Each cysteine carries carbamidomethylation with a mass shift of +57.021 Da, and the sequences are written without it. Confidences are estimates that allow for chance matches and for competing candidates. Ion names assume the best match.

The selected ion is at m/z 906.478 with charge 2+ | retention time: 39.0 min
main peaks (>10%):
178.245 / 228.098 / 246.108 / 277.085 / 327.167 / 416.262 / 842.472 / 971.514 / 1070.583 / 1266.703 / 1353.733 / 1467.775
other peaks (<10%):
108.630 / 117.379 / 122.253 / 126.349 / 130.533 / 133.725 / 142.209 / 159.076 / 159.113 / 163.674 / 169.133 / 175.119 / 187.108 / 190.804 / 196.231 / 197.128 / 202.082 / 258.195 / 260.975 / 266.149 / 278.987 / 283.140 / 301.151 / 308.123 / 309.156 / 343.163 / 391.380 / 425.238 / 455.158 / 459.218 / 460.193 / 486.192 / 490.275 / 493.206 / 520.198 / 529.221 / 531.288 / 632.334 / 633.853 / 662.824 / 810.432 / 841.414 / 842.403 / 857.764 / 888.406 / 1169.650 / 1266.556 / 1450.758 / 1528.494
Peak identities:
  175.119 y1
  416.262 y3
  531.288 y4
  632.334 y5
  842.472 y7
  971.514 y8
  1070.583 y9
  1169.650 y10
  1266.703 y11
  633.853 y11++
  1353.733 y12
  1467.775 y13
  159.076 b2
  246.108 b3
  459.218 b5
  1450.758 y13-NH3
  228.098 b3-H2O
  327.167 b4-H2O
  529.221 b6-NH3
  159.113 int SV-CO
  169.133 int PV-CO
  187.108 int SV
  197.128 int PV
  202.082 int NS
  283.140 int SVN-H2O
  301.151 int SVN
  425.238 int PVVE
Candidates:
1. SASVNSPVVEPLTDQIR (99%)
Modifications: none
Elemental formula: C77H130N22O28
Monoisotopic mass: 1810.9425 Da
Matched intensity: 78%
Cleavages seen: 13 of 16
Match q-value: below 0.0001
Measured neutral mass: 1810.941 Da

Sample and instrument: Source species: Prevotella intermedia ATCC 25611 = DSM 20706. The sample was digested using trypsin. The instrument used was Orbitrap Fusion Lumos.